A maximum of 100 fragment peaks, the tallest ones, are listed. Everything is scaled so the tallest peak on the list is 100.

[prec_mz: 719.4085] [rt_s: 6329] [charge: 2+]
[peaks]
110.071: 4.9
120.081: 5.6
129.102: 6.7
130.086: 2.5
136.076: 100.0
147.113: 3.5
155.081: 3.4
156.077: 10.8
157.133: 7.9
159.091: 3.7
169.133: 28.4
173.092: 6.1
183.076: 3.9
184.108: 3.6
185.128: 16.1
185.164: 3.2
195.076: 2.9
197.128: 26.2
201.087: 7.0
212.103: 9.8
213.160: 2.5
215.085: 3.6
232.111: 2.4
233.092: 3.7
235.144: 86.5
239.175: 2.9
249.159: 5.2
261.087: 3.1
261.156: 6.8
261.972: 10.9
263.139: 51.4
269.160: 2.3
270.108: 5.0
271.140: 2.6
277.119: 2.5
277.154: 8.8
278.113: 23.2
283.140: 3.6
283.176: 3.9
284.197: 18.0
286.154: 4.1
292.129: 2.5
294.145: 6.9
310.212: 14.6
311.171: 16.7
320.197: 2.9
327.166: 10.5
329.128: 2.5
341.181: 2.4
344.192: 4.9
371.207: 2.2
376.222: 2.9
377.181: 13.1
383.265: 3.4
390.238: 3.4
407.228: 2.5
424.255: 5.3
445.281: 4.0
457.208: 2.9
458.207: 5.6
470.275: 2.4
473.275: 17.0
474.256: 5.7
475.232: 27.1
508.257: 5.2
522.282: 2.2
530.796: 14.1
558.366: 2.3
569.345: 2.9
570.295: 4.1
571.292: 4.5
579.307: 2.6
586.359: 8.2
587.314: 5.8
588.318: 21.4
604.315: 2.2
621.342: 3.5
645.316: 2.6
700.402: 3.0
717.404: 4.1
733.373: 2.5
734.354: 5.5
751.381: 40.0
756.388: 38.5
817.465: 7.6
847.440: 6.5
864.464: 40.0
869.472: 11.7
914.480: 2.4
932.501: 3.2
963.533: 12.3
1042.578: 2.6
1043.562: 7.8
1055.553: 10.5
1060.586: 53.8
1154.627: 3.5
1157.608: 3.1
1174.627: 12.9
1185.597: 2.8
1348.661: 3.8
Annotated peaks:
129.102	y1-H2O
130.086	y1-NH3
147.113	y1
157.133	a2
159.091	imm. W
185.128	b2
284.197	b3
383.265	b4
474.256	y4
569.345	b5
756.388	y7
869.472	y8
1055.553	y9
1154.627	y10
Shortlist:
- ALVVWLPANPTEK 85%
Modifications: none
Elemental formula: C68H108N16O18
Matched intensity: 13%
Protein match: Microtubule associated protein 1A (MAP1A, A0A3Q1M9Z4)
Taxon: Bos taurus
Precursor neutral mass: 1436.802 Da
Cleavage: one end was not made by the enzyme

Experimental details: The sample comes from Bos taurus. Conditions of this sample: material: rod outer segment membranes. Digested with trypsin. The mass spectrometer used was Orbitrap Exploris 480, with HCD as the fragmentation method.